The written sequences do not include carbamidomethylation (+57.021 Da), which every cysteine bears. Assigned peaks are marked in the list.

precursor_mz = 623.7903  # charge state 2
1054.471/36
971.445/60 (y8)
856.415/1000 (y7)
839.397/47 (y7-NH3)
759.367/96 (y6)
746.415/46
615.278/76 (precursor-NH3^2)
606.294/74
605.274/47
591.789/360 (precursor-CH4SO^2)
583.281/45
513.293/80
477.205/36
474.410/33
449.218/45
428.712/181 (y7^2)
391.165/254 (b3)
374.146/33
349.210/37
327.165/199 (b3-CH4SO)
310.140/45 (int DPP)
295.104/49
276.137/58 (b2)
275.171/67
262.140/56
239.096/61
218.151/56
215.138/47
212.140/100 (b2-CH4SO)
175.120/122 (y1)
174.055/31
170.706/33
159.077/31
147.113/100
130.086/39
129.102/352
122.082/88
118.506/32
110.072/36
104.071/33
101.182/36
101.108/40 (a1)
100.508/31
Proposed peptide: KM[Oxidation]DPPTEQER [0.90]
Mods: oxidation on M2 | Molecular formula: C50H83N15O20S | Calculated mass: 1245.5660 Da | Precursor mass error: +0.1 ppm | Explained intensity: 61% | Observed mass: 1245.566 Da | Stretches of unproven order: K1-M2, P5-E9

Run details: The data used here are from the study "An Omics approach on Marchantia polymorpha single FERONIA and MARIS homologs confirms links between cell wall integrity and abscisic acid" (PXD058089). The sample analysed here came from Marchantia polymorpha. Experimental condition: run type: fraction series; material: thallus with rhizoids; pooled conditions: Tak-1, Tak-2, Mpfer-1, Mpmri-1; extract: strong cation exchange fractionation; fraction: SCX fraction 6. Protein cleavage by trypsin. Which instrument and fragmentation? Q Exactive Plus and HCD.